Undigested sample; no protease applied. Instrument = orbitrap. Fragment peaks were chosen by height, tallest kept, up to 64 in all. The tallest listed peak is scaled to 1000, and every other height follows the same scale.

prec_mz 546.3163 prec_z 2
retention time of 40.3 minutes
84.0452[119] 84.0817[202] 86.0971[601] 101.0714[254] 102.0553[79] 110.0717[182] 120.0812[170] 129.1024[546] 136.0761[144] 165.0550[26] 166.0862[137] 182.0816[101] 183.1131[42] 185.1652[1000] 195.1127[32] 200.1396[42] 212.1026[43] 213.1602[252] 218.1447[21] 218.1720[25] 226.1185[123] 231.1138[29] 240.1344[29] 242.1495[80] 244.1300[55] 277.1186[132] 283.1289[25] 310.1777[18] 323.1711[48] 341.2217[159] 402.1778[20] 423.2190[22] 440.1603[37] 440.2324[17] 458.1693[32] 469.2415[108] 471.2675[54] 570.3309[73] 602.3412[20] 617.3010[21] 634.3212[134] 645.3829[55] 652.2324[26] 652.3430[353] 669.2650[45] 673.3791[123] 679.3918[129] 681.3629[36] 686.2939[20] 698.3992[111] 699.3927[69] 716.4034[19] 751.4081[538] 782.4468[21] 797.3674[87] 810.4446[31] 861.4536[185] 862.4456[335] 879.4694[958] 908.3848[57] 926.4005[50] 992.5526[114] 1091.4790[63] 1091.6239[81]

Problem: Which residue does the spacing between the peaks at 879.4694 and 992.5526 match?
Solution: The gap amounts to 113.0832; the matching residue is leucine or isoleucine (L/I) at residue mass 113.0841.

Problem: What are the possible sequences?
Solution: VIQVGREKY [secure, 99%]

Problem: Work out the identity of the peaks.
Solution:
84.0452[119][E-18 immonium] 84.0817[202][K-17 immonium] 86.0971[601][L/I immonium] 101.0714[254][Q immonium] 102.0553[79][E immonium] 110.0717[182][unassigned] 120.0812[170][unassigned] 129.1024[546][unassigned] 136.0761[144][Y immonium] 165.0550[26][unassigned] 166.0862[137][unassigned] 182.0816[101][y1] 183.1131[42][unassigned] 185.1652[1000][a2] 195.1127[32][unassigned] 200.1396[42][unassigned] 212.1026[43][unassigned] 213.1602[252][b2] 218.1447[21][unassigned] 218.1720[25][unassigned] 226.1185[123][unassigned] 231.1138[29][unassigned] 240.1344[29][unassigned] 242.1495[80][internal-IQ] 244.1300[55][unassigned] 277.1186[132][unassigned] 283.1289[25][unassigned] 310.1777[18][y2] 323.1711[48][unassigned] 341.2217[159][b3] 402.1778[20][unassigned] 423.2190[22][unassigned] 440.1603[37][unassigned] 440.2324[17][y7^2+] 458.1693[32][unassigned] 469.2415[108][unassigned] 471.2675[54][internal-GREK] 570.3309[73][unassigned] 602.3412[20][unassigned] 617.3010[21][unassigned] 634.3212[134][y5-18] 645.3829[55][unassigned] 652.2324[26][unassigned] 652.3430[353][y5] 669.2650[45][unassigned] 673.3791[123][unassigned] 679.3918[129][unassigned] 681.3629[36][unassigned] 686.2939[20][unassigned] 698.3992[111][unassigned] 699.3927[69][unassigned] 716.4034[19][unassigned] 751.4081[538][y6] 782.4468[21][b7] 797.3674[87][unassigned] 810.4446[31][unassigned] 861.4536[185][y7-18] 862.4456[335][y7-17] 879.4694[958][y7] 908.3848[57][unassigned] 926.4005[50][unassigned] 992.5526[114][y8] 1091.4790[63][unassigned] 1091.6239[81][prec]

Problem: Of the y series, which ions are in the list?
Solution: y1, y2, y5, y6, y7 and y8.

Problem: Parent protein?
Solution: Rab11 family-interacting protein 5 (RAB11FIP5, Q9BXF6), residues 47 to 55.